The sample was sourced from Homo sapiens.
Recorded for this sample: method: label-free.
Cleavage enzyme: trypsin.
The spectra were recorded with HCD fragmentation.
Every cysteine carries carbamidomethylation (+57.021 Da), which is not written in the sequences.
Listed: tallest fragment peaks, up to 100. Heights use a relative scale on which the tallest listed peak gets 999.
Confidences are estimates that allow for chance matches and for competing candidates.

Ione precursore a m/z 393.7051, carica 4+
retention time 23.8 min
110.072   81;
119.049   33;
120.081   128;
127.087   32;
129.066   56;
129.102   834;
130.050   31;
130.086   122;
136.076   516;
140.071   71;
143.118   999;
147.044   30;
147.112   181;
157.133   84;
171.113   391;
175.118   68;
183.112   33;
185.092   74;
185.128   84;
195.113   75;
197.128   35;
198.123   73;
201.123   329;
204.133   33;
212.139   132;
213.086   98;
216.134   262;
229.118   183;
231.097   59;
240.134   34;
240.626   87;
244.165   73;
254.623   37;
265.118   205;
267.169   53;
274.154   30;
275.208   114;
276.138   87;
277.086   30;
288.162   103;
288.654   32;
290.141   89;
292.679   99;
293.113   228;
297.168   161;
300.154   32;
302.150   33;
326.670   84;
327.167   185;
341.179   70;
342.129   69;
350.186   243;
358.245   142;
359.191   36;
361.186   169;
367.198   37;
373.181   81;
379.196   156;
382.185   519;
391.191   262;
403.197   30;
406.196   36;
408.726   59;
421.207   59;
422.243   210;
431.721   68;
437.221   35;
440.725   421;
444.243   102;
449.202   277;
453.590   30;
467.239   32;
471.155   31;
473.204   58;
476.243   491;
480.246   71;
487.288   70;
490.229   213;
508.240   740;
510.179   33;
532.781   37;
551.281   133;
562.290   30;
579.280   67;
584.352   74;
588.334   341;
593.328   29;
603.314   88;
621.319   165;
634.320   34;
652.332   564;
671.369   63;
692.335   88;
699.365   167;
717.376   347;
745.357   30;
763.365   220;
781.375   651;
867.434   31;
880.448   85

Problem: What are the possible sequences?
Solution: SKYEIAVETEM[Oxidation]KK, probability 99%

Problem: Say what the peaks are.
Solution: 129.102 (y1-H2O), 130.086 (y1-NH3), 136.076 (Imm-Y), 143.118 (int. AV-CO), 147.112 (y1), 157.133 (int. IA-CO), 171.113 (int. AV), 185.128 (int. IA), 198.123 (b2-H2O), 201.123 (int. VE-CO), 213.086 (int. ET-H2O), 216.134 (b2), 229.118 (int. VE), 231.097 (int. ET), 254.623 (b4++), 265.118 (int. YE-CO), 275.208 (y2), 276.138 (int. M[Oxidation]K), 277.086 (int. EM[Oxidation]), 293.113 (int. YE), 300.154 (int. AVE), 326.670 (y5++), 358.245 (y3-CH4SO), 359.191 (y6-CH4SO++), 361.186 (b3-H2O), 379.196 (b3), 382.185 (y6-H2O++), 391.191 (y6++), 403.197 (int. KYE-H2O), 406.196 (int. YEI), 408.726 (y7-CH4SO++), 421.207 (int. KYE), 422.243 (y3), 431.721 (y7-H2O++), 440.725 (y7++), 444.243 (y8-CH4SO++), 467.239 (y8-H2O++), 476.243 (y8++), 480.246 (a4), 487.288 (y4-CH4SO), 490.229 (b4-H2O), 508.240 (b4), 532.781 (y9++), 551.281 (y4), 588.334 (y5-CH4SO), 593.328 (a5), 603.314 (b5-H2O), 621.319 (b5), 634.320 (y5-H2O), 652.332 (y5), 717.376 (y6-CH4SO), 763.365 (y6-H2O), 781.375 (y6), 880.448 (y7)

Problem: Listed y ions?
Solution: y1, y2, y3, y4, y5, y6, y7, y8 and y9.